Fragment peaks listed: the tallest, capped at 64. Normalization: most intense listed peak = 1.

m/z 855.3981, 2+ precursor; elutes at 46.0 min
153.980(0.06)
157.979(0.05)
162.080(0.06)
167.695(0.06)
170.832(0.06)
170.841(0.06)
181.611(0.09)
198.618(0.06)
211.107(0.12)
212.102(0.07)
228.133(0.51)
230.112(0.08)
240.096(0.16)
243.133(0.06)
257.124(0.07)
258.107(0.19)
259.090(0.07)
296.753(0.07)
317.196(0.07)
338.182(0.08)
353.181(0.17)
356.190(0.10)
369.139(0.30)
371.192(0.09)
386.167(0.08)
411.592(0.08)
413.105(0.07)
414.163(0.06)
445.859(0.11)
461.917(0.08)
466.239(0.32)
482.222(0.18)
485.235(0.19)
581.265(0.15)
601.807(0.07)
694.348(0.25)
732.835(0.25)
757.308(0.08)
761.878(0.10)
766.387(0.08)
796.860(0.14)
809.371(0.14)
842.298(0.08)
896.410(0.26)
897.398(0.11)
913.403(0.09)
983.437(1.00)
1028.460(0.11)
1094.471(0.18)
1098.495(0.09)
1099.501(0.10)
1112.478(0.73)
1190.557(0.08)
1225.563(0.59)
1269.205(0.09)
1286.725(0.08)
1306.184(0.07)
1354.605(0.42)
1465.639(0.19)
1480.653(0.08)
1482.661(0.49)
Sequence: VQQQ(deam)LESSDLDQYR [near certain]
Modified residues: deamidation on Q4
Elemental formula: C71H112N20O29
Theoretical neutral mass: 1708.7904 Da
Identified fragments:
153.980(0.06) none
157.979(0.05) none
162.080(0.06) none
167.695(0.06) none
170.832(0.06) none
170.841(0.06) none
181.611(0.09) none
198.618(0.06) none
211.107(0.12) b2-17
212.102(0.07) none
228.133(0.51) b2
230.112(0.08) QQ(deam)-28 internal
240.096(0.16) none
243.133(0.06) Q(deam)L internal
257.124(0.07) QQ internal
258.107(0.19) QQ(deam) internal
259.090(0.07) none
296.753(0.07) none
317.196(0.07) none
338.182(0.08) y2
353.181(0.17) none
356.190(0.10) b3
369.139(0.30) none
371.192(0.09) QQ(deam)L internal
386.167(0.08) QQQ(deam) internal
411.592(0.08) none
413.105(0.07) none
414.163(0.06) none
445.859(0.11) none
461.917(0.08) none
466.239(0.32) y3
482.222(0.18) none
485.235(0.19) b4
581.265(0.15) y4
601.807(0.07) none
694.348(0.25) y5
732.835(0.25) y12-18^2+
757.308(0.08) none
761.878(0.10) none
766.387(0.08) none
796.860(0.14) y13-18^2+
809.371(0.14) y6
842.298(0.08) none
896.410(0.26) y7
897.398(0.11) none
913.403(0.09) none
983.437(1.00) y8
1028.460(0.11) none
1094.471(0.18) y9-18
1098.495(0.09) none
1099.501(0.10) none
1112.478(0.73) y9
1190.557(0.08) none
1225.563(0.59) y10
1269.205(0.09) none
1286.725(0.08) none
1306.184(0.07) none
1354.605(0.42) y11
1465.639(0.19) y12-17
1480.653(0.08) none
1482.661(0.49) y12

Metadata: The enzyme used for digestion was trypsin. The instrument was Orbitrap Fusion Lumos, and the fragmentation method was HCD.